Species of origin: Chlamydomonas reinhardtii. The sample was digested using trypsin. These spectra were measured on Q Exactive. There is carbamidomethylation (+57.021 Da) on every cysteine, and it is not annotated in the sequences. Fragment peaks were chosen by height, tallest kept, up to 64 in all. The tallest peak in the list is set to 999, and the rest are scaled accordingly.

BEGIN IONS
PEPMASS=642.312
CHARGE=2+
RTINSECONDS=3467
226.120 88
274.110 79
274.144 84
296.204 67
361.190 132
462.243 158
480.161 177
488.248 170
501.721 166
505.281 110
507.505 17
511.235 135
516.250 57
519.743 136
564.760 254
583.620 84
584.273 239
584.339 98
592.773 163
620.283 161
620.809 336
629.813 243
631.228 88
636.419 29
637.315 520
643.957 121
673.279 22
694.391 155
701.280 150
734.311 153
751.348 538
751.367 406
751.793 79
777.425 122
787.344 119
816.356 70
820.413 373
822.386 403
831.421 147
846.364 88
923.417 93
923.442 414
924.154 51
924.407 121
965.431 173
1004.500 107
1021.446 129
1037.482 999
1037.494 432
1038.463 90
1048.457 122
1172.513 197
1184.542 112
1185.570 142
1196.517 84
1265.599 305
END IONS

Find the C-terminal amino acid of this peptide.
It is arginine (R).

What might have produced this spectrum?
VFNTANWFER - 99%

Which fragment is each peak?
y4+ (637.315), y5+ +N (751.348), y6+ +A (822.386), y7+ +T (923.442), y8+ +N (1037.482), y9+ +F (1184.542), y9++ (592.773), b3+ +VFN (361.190), b4+ +T (462.243), y4-NH3+ (620.283), y5-NH3+ (734.311), y9-NH3++ (584.273), b5-NH3+ (516.250), b7-NH3+ (816.356)

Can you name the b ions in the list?
b3 and b4.